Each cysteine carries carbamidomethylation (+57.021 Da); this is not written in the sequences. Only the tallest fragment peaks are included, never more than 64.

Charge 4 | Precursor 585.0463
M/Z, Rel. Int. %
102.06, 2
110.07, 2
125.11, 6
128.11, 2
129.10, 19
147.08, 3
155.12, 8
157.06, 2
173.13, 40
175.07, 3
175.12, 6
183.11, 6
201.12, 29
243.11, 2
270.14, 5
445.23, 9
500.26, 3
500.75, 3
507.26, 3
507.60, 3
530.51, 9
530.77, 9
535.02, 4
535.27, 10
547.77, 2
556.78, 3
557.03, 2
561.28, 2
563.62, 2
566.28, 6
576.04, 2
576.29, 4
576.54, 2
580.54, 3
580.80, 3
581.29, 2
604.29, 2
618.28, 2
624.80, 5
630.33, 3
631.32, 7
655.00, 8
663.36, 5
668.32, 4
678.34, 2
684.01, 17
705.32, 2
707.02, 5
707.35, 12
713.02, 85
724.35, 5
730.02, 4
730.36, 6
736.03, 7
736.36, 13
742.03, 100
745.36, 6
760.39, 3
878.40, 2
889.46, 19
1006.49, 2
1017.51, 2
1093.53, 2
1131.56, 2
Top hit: LSSSASREPYKNQPEKTCVR
Match probability: 0.99
Elemental formula: C97H161N31O34S; Theoretical neutral mass: 2336.1543 Da; Error: +0.8 ppm; Cleavages seen: 13 of 19; Species: Homo sapiens; Precursor neutral mass: 2336.156 Da; Order not fixed by the main ion series: S6-E8, P9-Y10, P14-E15, T17-V19
Assigned peaks: 175.12: y1; 535.27: y4; 663.36: y5; 889.46: y7; 445.23: y7(2+); 1017.51: y8; 1131.56: y9; 566.28: y9(2+); 630.33: y10(2+); 760.39: y12(2+); 507.26: y12(3+); 631.32: y15(3+); 655.00: y16(3+); 684.01: y17(3+); 713.02: y18(3+); 535.02: y18(4+); 742.03: y19(3+); 556.78: y19(4+); 201.12: b2; 500.26: y8-H2O(2+); 500.75: y8-NH3(2+); 183.11: b2-H2O; 270.14: b3-H2O; 173.13: a2; 580.54: precursor-H2O(4+); 147.08: SS-CO internal; 157.06: SS-H2O internal; 175.07: SS internal; 243.11: NQ internal; 102.06: immonium E; 507.60: y12(3+) M+1; 557.03: y19(4+) M+1; 580.80: precursor-H2O(4+) M+1

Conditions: The sample analysed here came from Homo sapiens. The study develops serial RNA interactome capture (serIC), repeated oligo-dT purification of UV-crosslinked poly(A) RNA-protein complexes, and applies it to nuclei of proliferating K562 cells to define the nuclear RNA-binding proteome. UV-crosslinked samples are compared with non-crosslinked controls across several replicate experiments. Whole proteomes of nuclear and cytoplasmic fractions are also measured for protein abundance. Sample conditions: strain: K562; material: nuclear fraction; extract: total protein; method: nanoLC-MS/MS Q Exactive Plus, data-dependent; fraction: unfractionated. The enzyme used for digestion was trypsin. Precursors were fragmented using HCD.